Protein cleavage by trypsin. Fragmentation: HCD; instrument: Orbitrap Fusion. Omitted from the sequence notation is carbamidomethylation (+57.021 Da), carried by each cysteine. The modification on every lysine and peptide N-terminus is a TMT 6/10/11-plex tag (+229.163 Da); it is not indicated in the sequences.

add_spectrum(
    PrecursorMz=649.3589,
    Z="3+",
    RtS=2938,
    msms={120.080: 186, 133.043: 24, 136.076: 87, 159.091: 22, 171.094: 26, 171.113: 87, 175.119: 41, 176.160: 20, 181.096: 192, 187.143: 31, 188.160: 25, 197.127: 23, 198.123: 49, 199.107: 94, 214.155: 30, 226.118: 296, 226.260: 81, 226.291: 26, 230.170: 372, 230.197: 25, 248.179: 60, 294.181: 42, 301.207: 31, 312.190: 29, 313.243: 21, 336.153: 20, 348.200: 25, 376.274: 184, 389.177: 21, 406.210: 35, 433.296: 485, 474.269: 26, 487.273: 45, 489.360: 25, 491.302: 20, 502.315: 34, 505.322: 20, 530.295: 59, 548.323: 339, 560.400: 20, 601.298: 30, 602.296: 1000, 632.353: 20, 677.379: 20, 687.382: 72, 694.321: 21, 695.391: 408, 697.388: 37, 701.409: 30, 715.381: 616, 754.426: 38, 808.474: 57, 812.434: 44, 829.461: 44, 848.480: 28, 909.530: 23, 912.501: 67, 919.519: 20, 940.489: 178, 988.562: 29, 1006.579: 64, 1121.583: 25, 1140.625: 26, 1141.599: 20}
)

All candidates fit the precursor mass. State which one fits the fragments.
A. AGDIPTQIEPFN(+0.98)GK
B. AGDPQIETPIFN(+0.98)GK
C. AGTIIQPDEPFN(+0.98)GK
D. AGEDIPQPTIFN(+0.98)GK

D
Tally of matched b and y ions: 8 for A, 9 for B, 6 for C and 14 for D.

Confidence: 99%
Ions assigned:
y1: 376.274
y2: 433.296
y3: 548.323
y4: 695.391
y4 2+: 348.200
y5: 808.474
y6: 909.530
y7: 1006.579
b1: 301.207
b3: 487.273
b4: 602.296
b5: 715.381
b6: 812.434
b7: 940.489
y4-H2O: 677.379
y7-H2O: 988.562
a5: 687.382
a7: 912.501
int PT-CO: 171.113
int PT-H2O: 181.096
int PQ-CO: 198.123
int PT: 199.107
int PQ: 226.118
int PTI-H2O: 294.181
int PTI: 312.190
immonium F: 120.080
cleaved tag: 230.170